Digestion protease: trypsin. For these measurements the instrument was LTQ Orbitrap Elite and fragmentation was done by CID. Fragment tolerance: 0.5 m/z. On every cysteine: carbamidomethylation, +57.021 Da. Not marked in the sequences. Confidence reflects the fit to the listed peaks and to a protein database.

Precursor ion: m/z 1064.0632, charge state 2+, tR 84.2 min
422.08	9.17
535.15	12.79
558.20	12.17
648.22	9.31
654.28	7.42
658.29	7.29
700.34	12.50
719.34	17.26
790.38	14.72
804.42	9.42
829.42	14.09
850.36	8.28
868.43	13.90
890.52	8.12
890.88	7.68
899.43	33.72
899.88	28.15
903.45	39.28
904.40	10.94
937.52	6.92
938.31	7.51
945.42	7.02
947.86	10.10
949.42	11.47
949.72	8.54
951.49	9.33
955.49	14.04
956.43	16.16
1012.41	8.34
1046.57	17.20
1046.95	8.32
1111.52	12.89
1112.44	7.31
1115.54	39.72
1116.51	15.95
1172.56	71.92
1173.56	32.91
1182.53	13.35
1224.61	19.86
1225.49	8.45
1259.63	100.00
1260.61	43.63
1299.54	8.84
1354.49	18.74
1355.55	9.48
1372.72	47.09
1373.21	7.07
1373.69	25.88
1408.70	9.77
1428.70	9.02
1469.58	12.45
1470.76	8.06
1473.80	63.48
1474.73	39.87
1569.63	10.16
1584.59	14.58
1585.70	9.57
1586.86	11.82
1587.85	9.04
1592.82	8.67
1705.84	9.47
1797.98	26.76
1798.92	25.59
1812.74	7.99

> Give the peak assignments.
1259.63: y_12
1172.56: y_11
1473.80: y_14
1372.72: y_13
1260.61: y_12 13C
1474.73: y_14 13C
1115.54: y_10
903.45: y_8
899.43: y_17 2+
1173.56: y_11 13C
1797.98: y_17
1798.92: y_17 13C
1224.61: b_12
719.34: y_6
956.43: y_18 2+
1116.51: y_10 13C
790.38: y_7
955.49: b_9
868.43: b_8
535.15: y_4
558.20: y_10 2+
1586.86: y_15
904.40: y_8 13C
1408.70: b_14
1705.84: b_17
648.22: y_5
422.08: y_3
1587.85: y_15 13C
1592.82: b_16
1225.49: b_12 13C
1012.41: b_10
850.36: b_8-H2O
890.52: y_17-H2O 2+
938.31: b_9-NH3
654.28: b_6
937.52: b_9-H2O

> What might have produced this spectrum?
1. SKNPNLTLSGPDLAALLCSR: 0.99

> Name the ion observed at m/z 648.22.
m/z 648.22, ion y_5, the last 5 residues (LLCSR), charge 1+.

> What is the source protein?
Protein phosphotransferase ChpT (chpT, A0A2K9Z7Q5, Rhizobium leguminosarum), residues 2 to 21 (shared; other genes: 9).

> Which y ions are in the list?
y3, y4, y5, y6, y7, y8, y10, y11, y12, y13, y14, y15, y17 and y18.